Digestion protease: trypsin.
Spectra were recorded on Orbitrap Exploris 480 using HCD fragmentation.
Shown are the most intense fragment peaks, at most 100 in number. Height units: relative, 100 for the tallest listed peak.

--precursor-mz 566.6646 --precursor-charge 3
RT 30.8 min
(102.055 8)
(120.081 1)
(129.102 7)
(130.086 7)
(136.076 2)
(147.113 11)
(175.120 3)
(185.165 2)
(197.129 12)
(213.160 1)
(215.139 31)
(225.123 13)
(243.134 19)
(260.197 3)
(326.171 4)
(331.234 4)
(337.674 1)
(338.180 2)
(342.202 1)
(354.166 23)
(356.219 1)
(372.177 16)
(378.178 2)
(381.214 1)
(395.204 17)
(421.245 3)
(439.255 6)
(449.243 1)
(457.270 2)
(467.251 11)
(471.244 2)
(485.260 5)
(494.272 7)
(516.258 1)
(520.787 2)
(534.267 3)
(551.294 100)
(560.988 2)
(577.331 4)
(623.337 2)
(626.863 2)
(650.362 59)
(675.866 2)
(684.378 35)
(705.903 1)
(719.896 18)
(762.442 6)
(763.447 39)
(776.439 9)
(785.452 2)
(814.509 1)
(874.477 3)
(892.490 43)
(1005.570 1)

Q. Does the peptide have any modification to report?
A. No modification to report.

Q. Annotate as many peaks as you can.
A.
102.055 → imm(E)
129.102 → y1-H2O
130.086 → y1-NH3
147.113 → y1
260.197 → y2
331.234 → y3
337.674 → b5++
520.787 → b9++
560.988 → p-NH3+++
577.331 → b10++
626.863 → b11++
675.866 → b12-NH3++
684.378 → b12++
719.896 → b13++
762.442 → y14-H2O++
776.439 → b14++
814.509 → y8

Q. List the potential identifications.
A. {"RMTERPIGVLVDALK": "almost certain, 99%"}

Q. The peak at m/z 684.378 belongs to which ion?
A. You are looking at b12++ at m/z 684.378, which corresponds to the first 12 residues (RMTERPIGVLVD), charge 2+.